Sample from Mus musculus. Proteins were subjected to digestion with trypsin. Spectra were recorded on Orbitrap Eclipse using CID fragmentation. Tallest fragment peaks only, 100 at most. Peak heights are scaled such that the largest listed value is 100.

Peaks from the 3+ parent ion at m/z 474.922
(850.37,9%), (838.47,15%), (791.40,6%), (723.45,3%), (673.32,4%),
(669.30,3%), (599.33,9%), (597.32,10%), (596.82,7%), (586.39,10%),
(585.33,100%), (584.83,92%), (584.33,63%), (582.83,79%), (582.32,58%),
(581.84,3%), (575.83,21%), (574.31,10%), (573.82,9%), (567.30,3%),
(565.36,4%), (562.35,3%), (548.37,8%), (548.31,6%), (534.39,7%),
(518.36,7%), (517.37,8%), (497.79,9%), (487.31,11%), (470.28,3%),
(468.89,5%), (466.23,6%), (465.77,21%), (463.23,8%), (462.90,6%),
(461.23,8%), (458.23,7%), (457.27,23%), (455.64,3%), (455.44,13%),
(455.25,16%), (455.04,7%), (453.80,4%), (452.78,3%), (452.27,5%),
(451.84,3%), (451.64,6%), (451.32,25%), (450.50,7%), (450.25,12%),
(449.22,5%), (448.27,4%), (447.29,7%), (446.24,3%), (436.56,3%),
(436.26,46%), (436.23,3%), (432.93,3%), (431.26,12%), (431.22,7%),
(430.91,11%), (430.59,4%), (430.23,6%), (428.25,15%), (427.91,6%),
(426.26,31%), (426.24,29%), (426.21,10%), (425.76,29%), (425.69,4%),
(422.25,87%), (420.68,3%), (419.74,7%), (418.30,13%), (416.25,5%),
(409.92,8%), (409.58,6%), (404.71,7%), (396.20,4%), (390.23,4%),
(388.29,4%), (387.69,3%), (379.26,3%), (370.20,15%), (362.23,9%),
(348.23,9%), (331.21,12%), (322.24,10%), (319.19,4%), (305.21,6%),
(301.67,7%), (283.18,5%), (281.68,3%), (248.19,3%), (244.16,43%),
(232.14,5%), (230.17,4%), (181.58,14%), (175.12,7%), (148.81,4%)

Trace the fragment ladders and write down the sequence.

Precursor neutral mass is 1421.744 Da (m/z 474.922, charge state 3+).

Beginning at water plus a proton (19.018), read the y ions from the C-terminus:
y1 175.12: +156.10 = R
y2 232.14: +57.02 = G
y3 331.21: +99.07 = V
y4 487.31: +156.10 = R
From the final y ion to the whole peptide (MH+): 935.44 = a gap that this step does not resolve

Take a proton (1.007) as the start and read the b series from the N-terminus:
b1 418.30: +417.29 = L/I with the terminal +304.21
b2 517.37: +99.07 = V

Between the cleavages of b 517.37 and y 487.31, by the precursor mass: 419.08 = a gap that this step does not resolve

These singly charged ions give only part of the sequence: [+304.2071]-LV[419.08 Da]RVGR. I and L are not distinguished.

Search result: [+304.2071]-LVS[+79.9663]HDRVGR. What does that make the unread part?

419.08 Da is S[+79.9663]HD, whose residues add up to 419.084.
Peptide mass: 1421.747 Da (calculated).

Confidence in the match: 99%
Annotated peaks: y1 = 175.12; y2 = 232.14; y3 = 331.21; y4 = 487.31; y4²⁺ = 244.16; y5²⁺ = 301.67; y6²⁺ = 370.20; b1 = 418.30; b2 = 517.37; y4-NH3 = 470.28; y5-H2O = 584.33; y7-H3PO4²⁺ = 404.71; b3-H3PO4 = 586.39; b4-H3PO4 = 723.45; b4-H3PO4²⁺ = 362.23; b5-H3PO4 = 838.47; b5-H3PO4²⁺ = 419.74; b6-H3PO4²⁺ = 497.79; b8-H3PO4²⁺ = 575.83; tag ion = 305.21